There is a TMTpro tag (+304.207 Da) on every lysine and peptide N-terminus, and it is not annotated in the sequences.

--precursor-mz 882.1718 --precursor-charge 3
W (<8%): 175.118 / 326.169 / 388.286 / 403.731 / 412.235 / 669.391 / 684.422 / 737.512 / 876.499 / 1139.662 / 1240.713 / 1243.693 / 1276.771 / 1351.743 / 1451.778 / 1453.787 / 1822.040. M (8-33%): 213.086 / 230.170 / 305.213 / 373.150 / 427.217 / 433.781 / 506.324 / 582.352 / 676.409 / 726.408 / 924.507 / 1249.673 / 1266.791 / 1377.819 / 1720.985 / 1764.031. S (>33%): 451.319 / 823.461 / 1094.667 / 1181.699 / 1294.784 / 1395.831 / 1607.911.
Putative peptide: KELDSITPDITPGW[+31.9898]K
Confidence in the match: 0.90
Runners-up: none close
Mods: dioxidation on W14 | Theoretical neutral mass: 2643.4941 Da | Error: -0.2 ppm | Explained intensity: 83% | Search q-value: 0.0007 | Protein: MICOS complex subunit Mic60 (Immt, Q8CAQ8) | Residues: 370-384 | Species: Mus musculus
Marked peaks: 451.319 is y_1, 823.461 is y_4, 1395.831 is b_7, 1094.667 is b_4, 1607.911 is b_9, 1294.784 is b_6, 1181.699 is b_5, 213.086 is internal PD, 1377.819 is b_7-H2O, 924.507 is y_5, 1266.791 is a_6, 305.213 is whole tag, 726.408 is y_3, 1720.985 is b_10, 433.781 is b_2++, 1249.673 is y_8, 427.217 is internal ITPD, 582.352 is b_5-H2O++, 373.150 is internal PGW[+31.9898], 876.499 is p-NH3+++, 1822.040 is b_11, 412.235 is y_4++, 669.391 is y_2, 1276.771 is b_6-H2O, 737.512 is b_1, 326.169 is internal PDI

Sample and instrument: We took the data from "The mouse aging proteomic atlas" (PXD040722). Origin (species): Mus musculus. Sample details: strain: C57BL/6J; genotype: wild type; mixed in run: ages 6, 15, 24 and 30 months. Proteins were digested with trypsin. Instrument used: Orbitrap Fusion Lumos.